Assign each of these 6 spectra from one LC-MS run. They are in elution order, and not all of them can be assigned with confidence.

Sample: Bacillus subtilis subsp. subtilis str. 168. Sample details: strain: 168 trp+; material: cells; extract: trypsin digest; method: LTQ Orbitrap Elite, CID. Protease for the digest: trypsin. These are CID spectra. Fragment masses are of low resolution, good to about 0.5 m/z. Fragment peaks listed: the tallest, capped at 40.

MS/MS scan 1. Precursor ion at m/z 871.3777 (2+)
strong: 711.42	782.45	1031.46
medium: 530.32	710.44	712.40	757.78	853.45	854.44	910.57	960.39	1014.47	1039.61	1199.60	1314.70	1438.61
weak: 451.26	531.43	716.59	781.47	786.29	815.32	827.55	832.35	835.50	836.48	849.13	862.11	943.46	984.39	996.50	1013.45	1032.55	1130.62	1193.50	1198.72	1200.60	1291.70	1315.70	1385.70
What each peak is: 451.26 y3 | 711.42 y5 | 712.40 y5 M+1 | 757.78 y12++ | 782.45 y6 | 815.32 b7-NH3 | 832.35 b7 | 910.57 y7 | 943.46 b8-NH3 | 960.39 b8 | 1013.45 b9-H2O | 1014.47 b9-NH3 | 1031.46 b9 | 1032.55 b9 M+1 | 1039.61 y8 | 1199.60 y9 | 1200.60 y9 M+1 | 1291.70 b11 | 1314.70 y10 | 1315.70 y10 M+1 | 1385.70 y11 | 1438.61 b12
Rank 1: LNEADC[Carbamidomethyl]EQAPYFQ[Deamidated]R, high, 98%
Chemical formula: C74H108N20O27S; Calculated monoisotopic mass: 1740.7413 Da; Backbone bonds with an ion: 10 of 13; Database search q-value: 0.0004; Observed mass: 1740.741 Da; Residues the ladder does not order: L1-N2, P10-Y11, Q13-R14

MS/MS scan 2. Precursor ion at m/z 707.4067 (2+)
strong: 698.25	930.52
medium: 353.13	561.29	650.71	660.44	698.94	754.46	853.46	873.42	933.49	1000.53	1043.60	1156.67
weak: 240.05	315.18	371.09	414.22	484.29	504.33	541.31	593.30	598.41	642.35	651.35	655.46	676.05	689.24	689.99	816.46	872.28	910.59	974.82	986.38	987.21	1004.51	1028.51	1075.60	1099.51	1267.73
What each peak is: 240.05 b2-H2O | 353.13 b3-H2O | 484.29 b4 | 504.33 y5 | 541.31 b5 | 561.29 y6 | 598.41 b6 | 642.35 y7-H2O | 655.46 b7 | 660.44 y7 | 698.25 precursor-H2O++ | 754.46 b8 | 816.46 y9 | 853.46 b9 | 873.42 y10 | 910.59 b10 | 930.52 y11 | 1043.60 y12 | 1156.67 y13 | 1267.73 b14
Rank 1: [Carbamidomethyl]-VTIIGGGVVGTNAAK, medium, 70%
Observed mass: 1412.799 Da

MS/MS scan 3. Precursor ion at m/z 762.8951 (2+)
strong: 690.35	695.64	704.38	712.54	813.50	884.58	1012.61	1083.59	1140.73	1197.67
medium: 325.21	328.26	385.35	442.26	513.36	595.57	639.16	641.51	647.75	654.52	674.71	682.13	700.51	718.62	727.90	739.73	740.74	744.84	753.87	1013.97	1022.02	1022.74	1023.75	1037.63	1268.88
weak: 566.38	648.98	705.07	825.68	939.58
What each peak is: 328.26 y3 | 385.35 y4 | 442.26 y5 | 513.36 y6 | 641.51 y7 | 700.51 b6 | 704.38 b14++ | 712.54 y8 | 753.87 precursor-H2O++ | 813.50 b7 | 825.68 y9 | 884.58 b8 | 1012.61 b9 | 1083.59 b10 | 1140.73 b11 | 1197.67 b12
Rank 1: [Carbamidomethyl]-FAHTDAIAQAGGPLV, low, 55%; alternatively FAH[Carbamidomethyl]TDAIAQAGGPLV, very low, 15%
Observed mass: 1523.776 Da

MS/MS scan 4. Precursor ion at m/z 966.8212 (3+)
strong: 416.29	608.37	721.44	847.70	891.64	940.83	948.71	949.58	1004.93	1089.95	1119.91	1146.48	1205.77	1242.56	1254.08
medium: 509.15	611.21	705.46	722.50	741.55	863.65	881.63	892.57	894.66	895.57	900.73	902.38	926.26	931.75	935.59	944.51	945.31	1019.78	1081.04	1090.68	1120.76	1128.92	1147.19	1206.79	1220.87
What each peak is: 416.29 y4 | 509.15 b5 | 608.37 b6 | 611.21 y11++ | 721.44 b7 | 722.50 b7 M+1 | 741.55 y13++ | 847.70 y15++ | 863.65 a9 | 881.63 b18-H2O++ or y25+++ | 891.64 b9 | 892.57 b9 M+1 | 894.66 y8 | 900.73 y26+++ | 931.75 y17-H2O++ | 940.83 y17++ | 948.71 b10 | 949.58 b10 M+1 | 1004.93 y19++ | 1019.78 b11 | 1089.95 y21++ | 1119.91 y10 | 1120.76 y10 M+1 | 1146.48 y22++ | 1205.77 b13 | 1206.79 b13 M+1 | 1220.87 y11 | 1242.56 b24++
Rank 1: [Carbamidomethyl]-AAGHDVIGLGAGEPDFNTPQHIIDAAVR, very low, 35%
Observed mass: 2897.442 Da

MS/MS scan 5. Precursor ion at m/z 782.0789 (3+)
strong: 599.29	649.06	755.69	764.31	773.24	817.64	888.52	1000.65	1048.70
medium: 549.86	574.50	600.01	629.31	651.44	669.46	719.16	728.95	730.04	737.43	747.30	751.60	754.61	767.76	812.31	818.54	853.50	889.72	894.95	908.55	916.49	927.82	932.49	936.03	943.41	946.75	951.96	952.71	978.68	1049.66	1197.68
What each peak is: 549.86 b11++ | 574.50 y10++ | 599.29 b12++ | 649.06 b13++ | 728.95 b14++ | 755.69 b15-H2O++ | 764.31 b15++ | 817.64 y7 | 818.54 y7 M+1 | 888.52 y8 | 889.72 y8 M+1 | 916.49 y17++ | 951.96 y18++ | 978.68 b19++ | 1000.65 y19++ | 1048.70 y9 | 1049.66 y9 M+1 | 1197.68 b12
Rank 1: [Carbamidomethyl]-SSIPAADKAEAVVC[Carbamidomethyl]APALFLEK, very low, 30%
Observed mass: 2343.215 Da

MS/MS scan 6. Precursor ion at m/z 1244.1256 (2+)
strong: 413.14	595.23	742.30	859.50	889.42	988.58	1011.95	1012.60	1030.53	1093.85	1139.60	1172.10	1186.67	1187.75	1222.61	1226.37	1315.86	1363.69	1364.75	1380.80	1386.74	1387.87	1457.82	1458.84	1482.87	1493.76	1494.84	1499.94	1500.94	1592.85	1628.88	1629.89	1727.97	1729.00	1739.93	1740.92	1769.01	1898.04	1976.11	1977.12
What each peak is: 413.14 b4 | 859.50 b8 | 988.58 b9 | 1030.53 y8 | 1186.67 y9 | 1187.75 y9 M+1 | 1315.86 y10 | 1386.74 y11 | 1387.87 y11 M+1 | 1457.82 b13 | 1458.84 b13 M+1 | 1499.94 y12 | 1500.94 y12 M+1 | 1628.88 y13 | 1629.89 y13 M+1 | 1727.97 y14 | 1769.01 b16 | 1898.04 b17 | 1976.11 y16 | 1977.12 y16 M+1
Rank 1: [Delta:H(2)C(2)]-EGAEVTFVELAERPTIEEWQK, fairly high, 85%
Calculated monoisotopic mass: 2486.2329 Da; Backbone bonds with an ion: 11 of 20; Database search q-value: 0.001; Observed mass: 2486.237 Da; Residues the ladder does not order: E1-E4, T6-F7, P14-I16, E18-K21